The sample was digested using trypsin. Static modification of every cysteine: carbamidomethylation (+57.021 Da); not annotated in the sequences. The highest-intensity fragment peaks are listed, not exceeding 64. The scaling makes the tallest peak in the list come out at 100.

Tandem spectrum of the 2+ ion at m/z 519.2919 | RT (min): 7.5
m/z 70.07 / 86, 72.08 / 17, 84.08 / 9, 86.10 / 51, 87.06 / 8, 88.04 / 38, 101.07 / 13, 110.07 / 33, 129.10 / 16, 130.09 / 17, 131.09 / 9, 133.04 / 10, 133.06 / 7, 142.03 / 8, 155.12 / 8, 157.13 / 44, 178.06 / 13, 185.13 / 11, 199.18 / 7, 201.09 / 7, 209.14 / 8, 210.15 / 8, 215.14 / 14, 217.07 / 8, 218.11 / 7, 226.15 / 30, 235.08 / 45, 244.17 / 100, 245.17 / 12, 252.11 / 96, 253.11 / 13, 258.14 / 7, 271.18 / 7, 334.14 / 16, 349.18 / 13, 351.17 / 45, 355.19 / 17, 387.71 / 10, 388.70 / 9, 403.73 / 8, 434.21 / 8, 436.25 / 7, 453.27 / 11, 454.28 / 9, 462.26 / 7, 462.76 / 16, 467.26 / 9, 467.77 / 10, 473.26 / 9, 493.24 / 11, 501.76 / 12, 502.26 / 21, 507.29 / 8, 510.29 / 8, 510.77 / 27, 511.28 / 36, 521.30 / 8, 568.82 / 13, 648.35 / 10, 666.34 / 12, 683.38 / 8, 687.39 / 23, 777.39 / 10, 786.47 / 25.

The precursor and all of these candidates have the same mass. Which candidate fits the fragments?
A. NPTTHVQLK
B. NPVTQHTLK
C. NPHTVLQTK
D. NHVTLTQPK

Answer: D

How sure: secure, 98%
Fragment assignments: 70.07 is imm. P, 72.08 is imm. V, 84.08 is imm. K-NH3, 86.10 is imm. L/I, 87.06 is a1, 110.07 is imm. H, 130.09 is y1-NH3, 215.14 is internal TL, 226.15 is y2-H2O, 235.08 is b2-NH3, 244.17 is y2, 252.11 is b2, 334.14 is b3-NH3, 351.17 is b3, 355.19 is y3-NH3, 388.70 is b7-H2O²⁺, 434.21 is b4-H2O, 453.27 is y8-H2O²⁺, 462.26 is y8²⁺, 473.26 is y4, 510.29 is p-H2O²⁺, 510.77 is p-NH3²⁺, 648.35 is b6-H2O, 687.39 is y6, 777.39 is b7-NH3, 786.47 is y7